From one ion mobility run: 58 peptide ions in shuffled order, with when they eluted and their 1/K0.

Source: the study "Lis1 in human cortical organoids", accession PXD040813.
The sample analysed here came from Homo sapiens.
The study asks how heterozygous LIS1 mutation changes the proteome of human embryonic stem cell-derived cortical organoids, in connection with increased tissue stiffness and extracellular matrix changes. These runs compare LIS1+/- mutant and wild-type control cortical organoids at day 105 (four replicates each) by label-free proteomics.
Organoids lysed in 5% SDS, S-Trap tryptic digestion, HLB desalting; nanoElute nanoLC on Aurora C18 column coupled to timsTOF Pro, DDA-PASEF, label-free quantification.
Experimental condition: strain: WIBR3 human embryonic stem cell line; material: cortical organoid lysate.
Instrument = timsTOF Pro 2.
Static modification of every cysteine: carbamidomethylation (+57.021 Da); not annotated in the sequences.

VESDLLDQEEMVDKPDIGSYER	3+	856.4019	56.0	0.923
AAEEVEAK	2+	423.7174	3.1	0.736
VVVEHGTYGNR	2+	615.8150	8.7	0.909
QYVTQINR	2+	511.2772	16.2	0.815
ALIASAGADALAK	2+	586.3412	39.3	0.948
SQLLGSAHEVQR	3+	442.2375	16.0	0.732
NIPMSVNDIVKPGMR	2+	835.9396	51.7	1.065
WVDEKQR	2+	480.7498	25.9	0.790
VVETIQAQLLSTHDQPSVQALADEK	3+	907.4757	59.1	0.976
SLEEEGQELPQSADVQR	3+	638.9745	37.9	0.901
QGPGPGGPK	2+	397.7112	3.1	0.710
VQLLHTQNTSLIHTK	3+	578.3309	31.4	0.843
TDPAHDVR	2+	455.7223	2.8	0.772
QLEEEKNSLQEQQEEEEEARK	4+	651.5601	20.6	0.861
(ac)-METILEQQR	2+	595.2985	58.9	0.872
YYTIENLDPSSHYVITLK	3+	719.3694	63.3	0.896
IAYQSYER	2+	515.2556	18.3	0.811
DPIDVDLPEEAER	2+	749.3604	52.4	0.968
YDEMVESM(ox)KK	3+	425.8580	9.1	0.732
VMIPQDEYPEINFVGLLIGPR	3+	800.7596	102.6	0.993
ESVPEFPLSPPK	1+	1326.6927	54.6	1.543
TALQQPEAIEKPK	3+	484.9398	20.9	0.754
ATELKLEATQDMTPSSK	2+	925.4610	34.9	1.072
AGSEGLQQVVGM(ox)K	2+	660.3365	27.5	0.913
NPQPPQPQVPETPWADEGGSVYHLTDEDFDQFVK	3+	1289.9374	77.8	1.084
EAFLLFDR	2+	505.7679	61.2	0.807
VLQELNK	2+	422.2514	15.4	0.742
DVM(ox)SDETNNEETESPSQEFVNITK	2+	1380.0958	53.4	1.229
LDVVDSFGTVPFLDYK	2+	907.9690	86.9	1.057
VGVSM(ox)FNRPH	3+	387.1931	16.6	0.680
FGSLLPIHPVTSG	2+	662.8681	60.5	0.918
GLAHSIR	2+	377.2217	4.5	0.751
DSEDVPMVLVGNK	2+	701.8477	53.1	0.926
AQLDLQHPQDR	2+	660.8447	49.5	0.921
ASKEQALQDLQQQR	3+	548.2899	20.9	0.757
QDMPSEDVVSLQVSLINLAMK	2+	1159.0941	96.0	1.238
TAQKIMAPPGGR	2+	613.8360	12.4	0.904
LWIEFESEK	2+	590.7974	55.9	0.872
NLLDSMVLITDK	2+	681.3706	73.1	0.946
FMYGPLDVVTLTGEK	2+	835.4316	74.8	1.020
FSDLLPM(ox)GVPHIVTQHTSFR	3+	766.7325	66.0	0.885
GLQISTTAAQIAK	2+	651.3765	41.9	0.982
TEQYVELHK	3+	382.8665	14.6	0.669
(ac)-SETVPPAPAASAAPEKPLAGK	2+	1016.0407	42.2	1.120
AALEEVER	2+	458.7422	16.3	0.778
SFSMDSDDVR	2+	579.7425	28.3	0.870
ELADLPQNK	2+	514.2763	22.4	0.821
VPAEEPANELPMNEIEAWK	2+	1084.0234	66.0	1.147
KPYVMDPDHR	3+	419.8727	9.9	0.698
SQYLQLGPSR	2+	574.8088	33.6	0.847
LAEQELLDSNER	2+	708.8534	35.9	0.948
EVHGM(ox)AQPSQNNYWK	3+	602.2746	18.4	0.789
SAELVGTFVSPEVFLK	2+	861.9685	79.1	1.042
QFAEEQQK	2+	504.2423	6.0	0.806
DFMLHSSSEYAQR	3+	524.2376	33.6	0.770
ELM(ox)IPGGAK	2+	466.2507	27.4	0.778
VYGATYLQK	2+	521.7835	26.9	0.843
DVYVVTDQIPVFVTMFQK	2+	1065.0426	98.9	1.163